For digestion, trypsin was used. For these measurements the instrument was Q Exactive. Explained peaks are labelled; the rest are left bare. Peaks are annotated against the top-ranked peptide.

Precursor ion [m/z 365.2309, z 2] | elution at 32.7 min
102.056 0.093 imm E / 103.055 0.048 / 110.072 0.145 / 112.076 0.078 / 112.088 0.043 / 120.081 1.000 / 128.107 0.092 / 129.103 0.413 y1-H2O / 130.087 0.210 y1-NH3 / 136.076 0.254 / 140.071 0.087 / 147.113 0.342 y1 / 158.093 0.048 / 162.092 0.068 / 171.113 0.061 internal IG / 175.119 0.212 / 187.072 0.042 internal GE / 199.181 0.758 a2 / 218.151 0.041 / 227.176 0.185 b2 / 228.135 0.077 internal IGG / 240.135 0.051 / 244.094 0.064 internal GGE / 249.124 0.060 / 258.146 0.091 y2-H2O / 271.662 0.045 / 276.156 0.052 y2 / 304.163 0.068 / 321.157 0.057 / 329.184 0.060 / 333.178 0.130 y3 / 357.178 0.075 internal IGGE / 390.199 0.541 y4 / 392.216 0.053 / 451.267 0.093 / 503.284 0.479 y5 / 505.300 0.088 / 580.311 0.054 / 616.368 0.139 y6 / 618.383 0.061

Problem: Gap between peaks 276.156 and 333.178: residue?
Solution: The gap comes to 57.022. The residue that fits is glycine (G), residue mass 57.021.

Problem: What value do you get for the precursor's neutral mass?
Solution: The calculation (m/z − 1.00728) × 2 returns 728.447 Da.

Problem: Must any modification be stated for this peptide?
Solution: Nope.

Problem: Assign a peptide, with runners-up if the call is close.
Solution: LLIGGEK (high, 99%)

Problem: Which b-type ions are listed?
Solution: b2.